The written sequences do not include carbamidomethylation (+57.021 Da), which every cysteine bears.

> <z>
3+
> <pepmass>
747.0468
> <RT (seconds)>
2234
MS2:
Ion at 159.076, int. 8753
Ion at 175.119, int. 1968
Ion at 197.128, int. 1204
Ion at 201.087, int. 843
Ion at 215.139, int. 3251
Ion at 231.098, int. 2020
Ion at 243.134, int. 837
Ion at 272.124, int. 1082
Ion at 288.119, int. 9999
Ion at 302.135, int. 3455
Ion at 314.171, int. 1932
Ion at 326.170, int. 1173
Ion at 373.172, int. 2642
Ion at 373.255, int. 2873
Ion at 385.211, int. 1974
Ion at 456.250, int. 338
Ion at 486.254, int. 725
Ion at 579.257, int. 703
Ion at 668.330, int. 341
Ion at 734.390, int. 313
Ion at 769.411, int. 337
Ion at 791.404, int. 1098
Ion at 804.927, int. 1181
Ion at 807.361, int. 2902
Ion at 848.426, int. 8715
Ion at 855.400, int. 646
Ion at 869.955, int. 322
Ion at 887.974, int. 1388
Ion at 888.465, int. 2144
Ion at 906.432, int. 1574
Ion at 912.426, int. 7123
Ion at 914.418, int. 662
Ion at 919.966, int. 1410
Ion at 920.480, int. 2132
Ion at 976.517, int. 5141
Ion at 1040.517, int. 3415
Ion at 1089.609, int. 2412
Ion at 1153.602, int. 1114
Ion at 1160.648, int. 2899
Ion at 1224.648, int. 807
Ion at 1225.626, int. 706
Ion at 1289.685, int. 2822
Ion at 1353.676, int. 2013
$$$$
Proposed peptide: SAEITEAAIEALKGGM[Oxidation]YDVVR, 99%
PTMs: oxidation on M16 | Mass error: -0.7 ppm | Matched intensity: 86% | Cleavages seen: 13 of 20 | Species: Leishmania mexicana | Neutral mass: 2238.119 Da
Ions assigned: y1 +R (175.12) | y3 +VV (373.26) | y7 (855.40) | y8 +G (912.43) | y9 +K (1040.52) | y10 +L (1153.60) | y11 +A (1224.65) | y12 +E (1353.68) | y14(2+) +AI (769.41) | y15(2+) +A (804.93) | y17(2+) +TE (919.97) | y18(2+) +I (976.52) | b2 +SA (159.08) | b3 +E (288.12) | y7-CH4SO (791.40) | y8-CH4SO (848.43) | y10-CH4SO (1089.61) | y11-CH4SO (1160.65) | y12-CH4SO (1289.69) | y12-H2O(2+) (668.33) | y17-CH4SO(2+) (887.97) | internal-IT-H2O (197.13) | internal-AE (201.09) | internal-IT (215.14) | internal-TE (231.10) | internal-EI (243.13) | internal-EAA (272.12) | internal-TEA (302.14) | internal-AEI (314.17) | internal-TEAA (373.17) | internal-EAAI (385.21)

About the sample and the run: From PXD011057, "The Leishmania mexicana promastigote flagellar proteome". The biological material was derived from Leishmania mexicana MHOM/GT/2001/U1103. Calcium shock and shearing, sucrose gradient centrifugation, 1% octylglucoside soluble/insoluble split; SDS-PAGE lanes cut into eight gel slices, TCEP/iodoacetamide, PNGase F deglycosylation, trypsin digestion, C18 desalting; Ultimate 3000 RSLCnano coupled to Q Exactive Orbitrap. The sample: run type: fraction series; time: promastigote stage; material: deflagellated cell bodies; extract: detergent-soluble (1% octylglucoside supernatant); fraction: gel slice 3. Protein cleavage by trypsin. The data come from Q Exactive.